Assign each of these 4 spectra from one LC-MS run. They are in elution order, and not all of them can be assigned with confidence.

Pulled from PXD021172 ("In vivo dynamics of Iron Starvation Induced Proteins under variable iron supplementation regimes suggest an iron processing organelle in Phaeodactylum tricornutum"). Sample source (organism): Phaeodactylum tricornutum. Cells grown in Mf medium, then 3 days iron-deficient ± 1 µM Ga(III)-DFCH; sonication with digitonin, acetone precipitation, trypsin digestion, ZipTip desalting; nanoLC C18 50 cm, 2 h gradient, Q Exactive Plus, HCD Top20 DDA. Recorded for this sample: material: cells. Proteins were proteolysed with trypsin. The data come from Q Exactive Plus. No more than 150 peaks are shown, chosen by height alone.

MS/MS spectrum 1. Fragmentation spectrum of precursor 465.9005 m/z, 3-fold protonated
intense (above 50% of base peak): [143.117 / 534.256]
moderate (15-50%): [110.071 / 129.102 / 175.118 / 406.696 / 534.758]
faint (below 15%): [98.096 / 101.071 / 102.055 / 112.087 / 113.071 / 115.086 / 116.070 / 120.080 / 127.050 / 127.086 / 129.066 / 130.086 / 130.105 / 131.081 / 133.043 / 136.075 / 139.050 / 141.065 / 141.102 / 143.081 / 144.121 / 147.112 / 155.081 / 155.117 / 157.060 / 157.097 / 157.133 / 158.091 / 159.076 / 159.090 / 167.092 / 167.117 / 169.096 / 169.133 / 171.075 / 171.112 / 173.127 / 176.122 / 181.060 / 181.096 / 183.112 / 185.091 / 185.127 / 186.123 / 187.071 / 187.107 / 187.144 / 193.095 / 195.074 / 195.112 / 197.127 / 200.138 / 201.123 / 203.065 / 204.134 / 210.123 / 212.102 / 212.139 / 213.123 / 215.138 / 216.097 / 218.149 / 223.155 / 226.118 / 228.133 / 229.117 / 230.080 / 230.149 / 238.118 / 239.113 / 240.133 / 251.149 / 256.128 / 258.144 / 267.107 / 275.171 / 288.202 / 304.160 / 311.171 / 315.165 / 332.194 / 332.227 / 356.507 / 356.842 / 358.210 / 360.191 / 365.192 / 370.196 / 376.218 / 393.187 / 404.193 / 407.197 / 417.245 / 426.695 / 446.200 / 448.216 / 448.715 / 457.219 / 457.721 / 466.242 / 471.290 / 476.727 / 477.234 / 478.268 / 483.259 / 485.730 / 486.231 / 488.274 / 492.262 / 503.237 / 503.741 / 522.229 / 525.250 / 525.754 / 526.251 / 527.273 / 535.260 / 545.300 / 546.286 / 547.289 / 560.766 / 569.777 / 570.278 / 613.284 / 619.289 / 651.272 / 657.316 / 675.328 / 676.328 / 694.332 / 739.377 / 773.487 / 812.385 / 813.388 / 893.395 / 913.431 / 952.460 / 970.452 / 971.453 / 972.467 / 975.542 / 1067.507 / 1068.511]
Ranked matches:
- [Carbamidomethyl]-LSAPGTHEELER	0.85
Peak annotations: 175.118 (y1 +R) | 304.160 (y2 +E) | 417.245 (y3 +L) | 546.286 (y4 +E) | 675.328 (y5 +E) | 812.385 (y6 +H) | 406.696 (y6(2+)) | 913.431 (y7 +T) | 457.219 (y7(2+)) | 970.452 (y8 +G) | 485.730 (y8(2+)) | 1067.507 (y9 +P) | 534.256 (y9(2+)) | 356.507 (y9(3+)) | 569.777 (y10(2+) +A) | 171.112 (b1 +[Carbamidomethyl]-L) | 258.144 (b2 +S) | 158.091 (y1-NH3) | 657.316 (y5-H2O) | 448.216 (y7-H2O(2+)) | 476.727 (y8-H2O(2+)) | 525.250 (y9-H2O(2+)) | 560.766 (y10-H2O(2+)) | 240.133 (b2-H2O) | 311.171 (b3-H2O) | 143.117 (a1) | 230.149 (a2) | 127.086 (int. PG-CO) | 131.081 (int. SA-CO) | 141.065 (int. SA-H2O) | 141.102 (int. AP-CO) | 155.081 (int. PG) | 159.076 (int. SA) | 169.096 (int. AP) | 226.118 (int. APG) | 238.118 (int. SAP-H2O) | 239.113 (int. TH) | 256.128 (int. SAP) | 267.107 (int. HE) | 393.187 (int. PGTH) | 522.229 (int. PGTHE) | 651.272 (int. PGTHEE) | 102.055 (imm. E) | 110.071 (imm. H) | 112.087 (imm. R-NH3) | 144.121 (a1 iso1) | 176.122 (y1 iso1) | 356.842 (y9(3+) iso1) | 407.197 (y6(2+) iso1) | 448.715 (y7-H2O(2+) iso1) | 457.721 (y7(2+) iso1) | 486.231 (y8(2+) iso1) | 525.754 (y9-H2O(2+) iso1) | 526.251 (y9-H2O(2+) iso2) | 534.758 (y9(2+) iso1) | 535.260 (y9(2+) iso2) | 547.289 (y4 iso1) | 570.278 (y10(2+) iso1) | 676.328 (y5 iso1) | 813.388 (y6 iso1) | 971.453 (y8 iso1) | 1068.511 (y9 iso1)

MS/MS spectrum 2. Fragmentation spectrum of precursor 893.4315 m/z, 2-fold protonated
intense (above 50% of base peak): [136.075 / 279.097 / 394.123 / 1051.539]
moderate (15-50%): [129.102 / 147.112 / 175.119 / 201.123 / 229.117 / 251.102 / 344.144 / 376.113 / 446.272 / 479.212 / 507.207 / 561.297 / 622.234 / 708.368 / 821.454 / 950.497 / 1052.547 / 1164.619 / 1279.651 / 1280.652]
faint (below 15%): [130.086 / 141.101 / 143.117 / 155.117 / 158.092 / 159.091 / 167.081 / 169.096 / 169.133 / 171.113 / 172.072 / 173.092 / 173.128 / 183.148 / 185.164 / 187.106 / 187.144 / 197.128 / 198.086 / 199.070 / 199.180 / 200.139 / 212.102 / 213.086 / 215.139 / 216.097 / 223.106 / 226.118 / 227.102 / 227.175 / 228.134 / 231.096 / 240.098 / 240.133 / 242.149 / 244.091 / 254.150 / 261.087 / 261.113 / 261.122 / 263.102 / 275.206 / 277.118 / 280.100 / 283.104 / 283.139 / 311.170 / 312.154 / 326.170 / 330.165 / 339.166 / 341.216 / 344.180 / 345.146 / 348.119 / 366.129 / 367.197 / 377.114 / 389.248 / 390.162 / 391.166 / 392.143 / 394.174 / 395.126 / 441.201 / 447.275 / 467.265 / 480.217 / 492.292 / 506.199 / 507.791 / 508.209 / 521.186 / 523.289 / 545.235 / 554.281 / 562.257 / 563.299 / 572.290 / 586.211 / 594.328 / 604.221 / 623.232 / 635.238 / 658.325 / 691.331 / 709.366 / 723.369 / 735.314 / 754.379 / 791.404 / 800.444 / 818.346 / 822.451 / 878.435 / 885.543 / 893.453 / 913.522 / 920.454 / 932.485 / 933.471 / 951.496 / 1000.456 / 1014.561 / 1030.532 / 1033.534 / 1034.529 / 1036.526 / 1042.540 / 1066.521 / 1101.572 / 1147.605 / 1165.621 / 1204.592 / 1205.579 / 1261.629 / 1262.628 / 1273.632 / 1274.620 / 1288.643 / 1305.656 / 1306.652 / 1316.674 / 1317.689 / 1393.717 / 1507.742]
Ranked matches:
- [Formyl]-SYDLDITEIFDGNKK	0.85
Peak annotations: 147.112 (y1 +K) | 275.206 (y2 +K) | 389.248 (y3 +N) | 446.272 (y4 +G) | 561.297 (y5 +D) | 708.368 (y6 +F) | 821.454 (y7 +I) | 950.497 (y8 +E) | 1051.539 (y9 +T) | 1164.619 (y10 +I) | 1279.651 (y11 +D) | 1507.742 (y13 +DL) | 754.379 (y13(2+)) | 279.097 (b2 +[Formyl]-SY) | 394.123 (b3 +D) | 507.207 (b4 +L) | 622.234 (b5 +D) | 735.314 (b6 +I) | 129.102 (y1-H2O) | 130.086 (y1-NH3) | 691.331 (y6-NH3) | 932.485 (y8-H2O) | 933.471 (y8-NH3) | 1033.534 (y9-H2O) | 1147.605 (y10-NH3) | 1261.629 (y11-H2O) | 261.087 (b2-H2O) | 376.113 (b3-H2O) | 604.221 (b5-H2O) | 818.346 (b7-H2O) | 251.102 (a2) | 366.129 (a3) | 479.212 (a4) | 172.072 (int. GN) | 187.144 (int. IT-CO) | 197.128 (int. IT-H2O) | 201.123 (int. DL-CO) | 213.086 (int. TE-H2O) | 215.139 (int. IT) | 229.117 (int. DL) | 231.096 (int. TE) | 263.102 (int. FD) | 312.154 (int. DIT-H2O) | 326.170 (int. ITE-H2O) | 330.165 (int. DIT) | 344.144 (int. DLD) | 344.180 (int. ITE) | 136.075 (imm. Y) | 280.100 (b2 iso1) | 345.146 (int. DLD iso1) | 377.114 (b3-H2O iso1) | 395.126 (b3 iso1) | 447.275 (y4 iso1) | 480.217 (a4 iso1) | 508.209 (b4 iso1) | 709.366 (y6 iso1) | 822.451 (y7 iso1) | 951.496 (y8 iso1) | 1034.529 (y9-H2O iso1) | 1052.547 (y9 iso1) | 1165.621 (y10 iso1) | 1262.628 (y11-H2O iso1) | 1280.652 (y11 iso1)

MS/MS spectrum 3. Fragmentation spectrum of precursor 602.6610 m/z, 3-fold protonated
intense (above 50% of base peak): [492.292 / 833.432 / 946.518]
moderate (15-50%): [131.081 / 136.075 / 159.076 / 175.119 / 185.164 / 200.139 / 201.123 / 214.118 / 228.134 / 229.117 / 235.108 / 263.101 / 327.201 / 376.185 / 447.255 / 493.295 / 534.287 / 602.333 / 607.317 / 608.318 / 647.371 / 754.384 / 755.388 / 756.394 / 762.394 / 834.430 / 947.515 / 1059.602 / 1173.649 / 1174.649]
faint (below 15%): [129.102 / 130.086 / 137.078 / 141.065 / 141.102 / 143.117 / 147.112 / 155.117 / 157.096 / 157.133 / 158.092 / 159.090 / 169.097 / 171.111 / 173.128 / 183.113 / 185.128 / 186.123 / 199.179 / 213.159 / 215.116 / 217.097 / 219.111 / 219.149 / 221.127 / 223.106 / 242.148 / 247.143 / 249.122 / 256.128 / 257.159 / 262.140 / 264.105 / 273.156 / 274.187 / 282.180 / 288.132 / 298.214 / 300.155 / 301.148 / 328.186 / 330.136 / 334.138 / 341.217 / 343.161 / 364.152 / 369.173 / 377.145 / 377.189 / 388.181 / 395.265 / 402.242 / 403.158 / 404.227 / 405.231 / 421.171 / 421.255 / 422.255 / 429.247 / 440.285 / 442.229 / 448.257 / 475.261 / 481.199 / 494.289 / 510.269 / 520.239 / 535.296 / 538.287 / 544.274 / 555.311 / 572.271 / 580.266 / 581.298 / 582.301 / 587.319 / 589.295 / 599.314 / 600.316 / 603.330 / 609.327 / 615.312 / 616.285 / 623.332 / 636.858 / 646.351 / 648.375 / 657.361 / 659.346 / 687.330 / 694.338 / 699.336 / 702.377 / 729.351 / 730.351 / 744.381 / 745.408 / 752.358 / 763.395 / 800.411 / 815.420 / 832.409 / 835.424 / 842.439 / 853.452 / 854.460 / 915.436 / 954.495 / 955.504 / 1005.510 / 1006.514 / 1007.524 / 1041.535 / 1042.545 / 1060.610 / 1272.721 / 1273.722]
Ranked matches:
- GTFDLVNILADLSKD[Carbamidomethyl]K	0.70
Peak annotations: 147.112 (y1 +K) | 447.255 (y3 +KD[Carbamidomethyl]) | 534.287 (y4 +S) | 647.371 (y5 +L) | 762.394 (y6 +D) | 833.432 (y7 +A) | 946.518 (y8 +L) | 1059.602 (y9 +I) | 1173.649 (y10 +N) | 1272.721 (y11 +V) | 636.858 (y11(2+)) | 159.076 (b2 +GT) | 421.171 (b4 +FD) | 129.102 (y1-H2O) | 130.086 (y1-NH3) | 301.148 (y2-H2O) | 429.247 (y3-H2O) | 744.381 (y6-H2O) | 815.420 (y7-H2O) | 141.065 (b2-H2O) | 288.132 (b3-H2O) | 403.158 (b4-H2O) | 615.312 (b6-H2O) | 729.351 (b7-H2O) | 842.439 (b8-H2O) | 131.081 (a2) | 298.214 (int. ILA) | 300.155 (int. LAD) | 327.201 (int. LVN) | 328.186 (int. DLV) | 341.217 (int. NIL) | 364.152 (int. TFD) | 376.185 (int. FDL) | 388.181 (int. SKD[Carbamidomethyl]) | 440.285 (int. LVNI) | 442.229 (int. DLVN) | 377.189 (int. FDL iso1) | 448.257 (y3 iso1) | 648.375 (y5 iso1) | 730.351 (b7-H2O iso1) | 763.395 (y6 iso1) | 834.430 (y7 iso1) | 947.515 (y8 iso1) | 1060.610 (y9 iso1) | 1174.649 (y10 iso1) | 1273.722 (y11 iso1)

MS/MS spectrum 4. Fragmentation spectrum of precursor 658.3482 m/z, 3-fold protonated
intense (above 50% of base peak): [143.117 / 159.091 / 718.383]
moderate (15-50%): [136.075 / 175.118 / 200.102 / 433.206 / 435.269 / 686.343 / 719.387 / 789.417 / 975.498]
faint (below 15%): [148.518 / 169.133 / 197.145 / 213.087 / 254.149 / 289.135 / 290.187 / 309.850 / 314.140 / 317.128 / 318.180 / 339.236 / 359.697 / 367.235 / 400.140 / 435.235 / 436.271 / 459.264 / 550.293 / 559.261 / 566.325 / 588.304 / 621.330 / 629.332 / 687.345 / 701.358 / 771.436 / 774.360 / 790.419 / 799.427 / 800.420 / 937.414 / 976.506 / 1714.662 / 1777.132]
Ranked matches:
- [Carbamidomethyl]-IFDPVGLAQWAPADFLR	0.75
Peak annotations: 175.118 (y1 +R) | 435.269 (y3 +FL) | 550.293 (y4 +D) | 621.330 (y5 +A) | 718.383 (y6 +P) | 359.697 (y6(2+)) | 789.417 (y7 +A) | 975.498 (y8 +W) | 318.180 (b2 +[Carbamidomethyl]-IF) | 433.206 (b3 +D) | 629.332 (b5 +PV) | 686.343 (b6 +G) | 799.427 (b7 +L) | 701.358 (y6-NH3) | 143.117 (a1) | 290.187 (a2) | 771.436 (a7) | 200.102 (int. AQ) | 213.087 (int. DP) | 254.149 (int. PVG) | 367.235 (int. PVGL) | 566.325 (int. PVGLAQ) | 159.091 (imm. W) | 436.271 (y3 iso1) | 687.345 (b6 iso1) | 719.387 (y6 iso1) | 790.419 (y7 iso1) | 976.506 (y8 iso1)